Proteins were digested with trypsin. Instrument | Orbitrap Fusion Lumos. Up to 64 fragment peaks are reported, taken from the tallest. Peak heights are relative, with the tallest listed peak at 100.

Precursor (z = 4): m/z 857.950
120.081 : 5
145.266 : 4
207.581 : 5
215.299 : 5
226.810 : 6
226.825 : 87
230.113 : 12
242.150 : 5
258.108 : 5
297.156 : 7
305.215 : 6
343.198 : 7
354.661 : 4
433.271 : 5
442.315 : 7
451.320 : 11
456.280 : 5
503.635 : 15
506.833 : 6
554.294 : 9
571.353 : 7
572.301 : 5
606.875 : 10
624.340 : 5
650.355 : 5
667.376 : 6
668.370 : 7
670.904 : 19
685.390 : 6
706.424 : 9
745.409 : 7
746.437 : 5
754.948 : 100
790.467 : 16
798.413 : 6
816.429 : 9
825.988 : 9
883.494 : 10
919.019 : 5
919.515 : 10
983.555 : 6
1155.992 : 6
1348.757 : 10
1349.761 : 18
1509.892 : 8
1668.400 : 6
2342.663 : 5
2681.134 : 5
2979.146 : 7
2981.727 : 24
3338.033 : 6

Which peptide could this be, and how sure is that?
TQTGALIMIFDSADGAADAAPAQAEEK[TMTpro]K[TMTpro]
Est. probability: 0.99

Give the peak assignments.
120.08 [F immonium] | 230.11 [b2] | 242.15 [int GAL] | 258.11 [int AAD] | 297.16 [int PAQ] | 305.22 [whole tag] | 343.20 [int TGAL] | 442.32 [y2++] | 451.32 [y1] | 503.64 [y8+++] | 506.83 [y3++] | 554.29 [b6-H2O] | 571.35 [y4++] | 572.30 [b6] | 606.88 [y5++] | 667.38 [b7-H2O] | 670.90 [y6++] | 685.39 [b7] | 706.42 [y7++] | 746.44 [y8-NH3++] | 754.95 [y8++] | 790.47 [y9++] | 798.41 [b8-H2O] | 816.43 [b8] | 825.99 [y10++] | 883.49 [y11++] | 919.02 [y12++] | 919.52 [y12++ M+1]

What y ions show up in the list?
y1, y2, y3, y4, y5, y6, y7, y8, y9, y10, y11 and y12.

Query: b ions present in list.
b2, b6, b7 and b8.

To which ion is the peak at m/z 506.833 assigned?
The peak at m/z 506.833 belongs to y3++, i.e. the last 3 residues (EKK), charge 2+.